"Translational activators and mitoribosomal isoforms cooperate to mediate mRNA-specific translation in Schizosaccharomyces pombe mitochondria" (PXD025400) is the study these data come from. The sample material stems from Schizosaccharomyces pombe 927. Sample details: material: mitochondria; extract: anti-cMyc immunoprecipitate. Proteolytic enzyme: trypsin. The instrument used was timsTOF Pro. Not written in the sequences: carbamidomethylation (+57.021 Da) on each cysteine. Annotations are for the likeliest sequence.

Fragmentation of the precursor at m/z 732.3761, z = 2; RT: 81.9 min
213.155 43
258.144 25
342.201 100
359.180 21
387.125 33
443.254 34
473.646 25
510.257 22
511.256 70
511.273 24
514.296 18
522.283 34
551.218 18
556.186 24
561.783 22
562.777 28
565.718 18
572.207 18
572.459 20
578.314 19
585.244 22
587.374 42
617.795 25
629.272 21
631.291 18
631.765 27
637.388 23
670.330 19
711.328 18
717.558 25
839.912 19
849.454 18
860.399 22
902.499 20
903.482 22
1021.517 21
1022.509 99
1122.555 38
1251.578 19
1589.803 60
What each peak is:
- y4, 522.283
- y8, 1021.517
- y8++, 511.256
- y9 +T, 1122.555
- y9++, 561.783
- y10 +E, 1251.578
- b3 +LVE, 342.201
- b4 +T, 443.254
- y10-NH3++, 617.795
Peptide: LVETPECLDLFK
ID confidence: fairly confident, 90%
Mods: only the fixed ones | Precursor error: -0.1 ppm | Matched intensity: 30% | Backbone bonds with an ion: 4 of 11 | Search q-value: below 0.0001 | Organism: Schizosaccharomyces pombe | Precursor neutral mass: 1462.738 Da | Order not fixed by the main ion series: L1-V2, P5-L8, D9-K12